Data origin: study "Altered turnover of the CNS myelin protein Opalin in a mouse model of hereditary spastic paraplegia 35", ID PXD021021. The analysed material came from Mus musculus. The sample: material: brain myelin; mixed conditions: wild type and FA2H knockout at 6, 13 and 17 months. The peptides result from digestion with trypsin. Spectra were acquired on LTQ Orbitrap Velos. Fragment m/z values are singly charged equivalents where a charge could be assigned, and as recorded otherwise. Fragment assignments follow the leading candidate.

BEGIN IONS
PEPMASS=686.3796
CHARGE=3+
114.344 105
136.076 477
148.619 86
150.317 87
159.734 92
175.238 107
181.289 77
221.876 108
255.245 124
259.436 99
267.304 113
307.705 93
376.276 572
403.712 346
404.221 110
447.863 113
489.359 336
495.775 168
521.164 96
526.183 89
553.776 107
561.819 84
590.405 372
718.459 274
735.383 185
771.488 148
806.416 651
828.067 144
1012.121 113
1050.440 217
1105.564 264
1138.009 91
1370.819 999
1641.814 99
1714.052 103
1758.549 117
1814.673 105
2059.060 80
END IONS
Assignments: Y immonium at 136.076; y1 at 376.276; b7^2 at 403.712; y2 at 489.359; b9^2 at 495.775; y3 at 590.405; y4 at 718.459; b6 at 735.383; y5-18 at 771.488; b7 at 806.416; b10 at 1105.564
Candidates:
1) HQVLEQALADYAQTIK[+229.1629], 99%
Mods: a TMT 6/10/11-plex tag on K16; Chemical formula: C89[13C]4H150N23[15N]O28; Calculated mass: 2056.1156 Da; Precursor error: +0.7 ppm; Bond coverage: 8 of 15; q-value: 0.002; Residues whose order the peaks leave open: H1-Q6, L8-A9, Y11-A12